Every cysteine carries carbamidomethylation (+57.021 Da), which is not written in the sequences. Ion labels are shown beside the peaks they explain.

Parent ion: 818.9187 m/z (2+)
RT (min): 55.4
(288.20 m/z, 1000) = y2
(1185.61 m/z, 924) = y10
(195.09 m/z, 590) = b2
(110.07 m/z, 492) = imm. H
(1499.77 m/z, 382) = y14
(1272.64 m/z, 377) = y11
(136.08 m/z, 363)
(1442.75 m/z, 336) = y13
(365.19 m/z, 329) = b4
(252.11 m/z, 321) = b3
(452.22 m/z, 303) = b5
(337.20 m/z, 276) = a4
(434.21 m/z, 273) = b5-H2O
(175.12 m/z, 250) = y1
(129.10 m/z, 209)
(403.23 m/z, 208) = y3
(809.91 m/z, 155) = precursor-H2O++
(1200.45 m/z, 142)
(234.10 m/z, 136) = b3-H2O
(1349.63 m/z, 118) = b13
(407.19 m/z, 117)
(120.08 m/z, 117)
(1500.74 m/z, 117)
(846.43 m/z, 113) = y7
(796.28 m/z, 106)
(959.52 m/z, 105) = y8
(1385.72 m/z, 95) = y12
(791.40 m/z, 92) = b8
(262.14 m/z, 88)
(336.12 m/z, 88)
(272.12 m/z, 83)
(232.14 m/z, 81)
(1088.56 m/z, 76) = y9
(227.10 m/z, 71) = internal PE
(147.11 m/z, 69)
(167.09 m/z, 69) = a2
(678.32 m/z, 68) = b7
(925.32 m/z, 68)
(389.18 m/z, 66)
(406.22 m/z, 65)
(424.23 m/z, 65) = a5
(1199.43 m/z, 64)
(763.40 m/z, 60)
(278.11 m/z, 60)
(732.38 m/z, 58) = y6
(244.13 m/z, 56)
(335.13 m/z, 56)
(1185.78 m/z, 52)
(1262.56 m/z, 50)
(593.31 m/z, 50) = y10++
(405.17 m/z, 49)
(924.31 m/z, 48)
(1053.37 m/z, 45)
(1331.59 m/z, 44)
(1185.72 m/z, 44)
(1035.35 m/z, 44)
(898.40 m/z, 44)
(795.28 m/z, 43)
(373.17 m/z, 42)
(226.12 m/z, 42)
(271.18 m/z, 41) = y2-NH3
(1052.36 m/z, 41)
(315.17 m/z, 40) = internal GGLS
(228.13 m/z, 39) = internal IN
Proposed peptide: HGGLSPEINTLDDIR
Match confidence: 0.99
Molecular formula: C69H113N21O25; Theoretical neutral mass: 1635.8216 Da; Precursor mass error: +0.7 ppm; Backbone bonds with an ion: 12 of 14; Source protein: Protein phosphatase 3 catalytic subunit alpha (PPP3CA, Q08209); Location: 199-213; Taxon: Homo sapiens; Measured neutral mass: 1635.823 Da

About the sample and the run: Sample source (organism): Homo sapiens. Recorded for this sample: clinical group: histologically normal; time: adult; material: B cells; extract: basic reversed-phase peptide fractionation; method: basic reversed-phase fractionation, LTQ Orbitrap Elite; fraction: 03. Method used for fragmentation: HCD.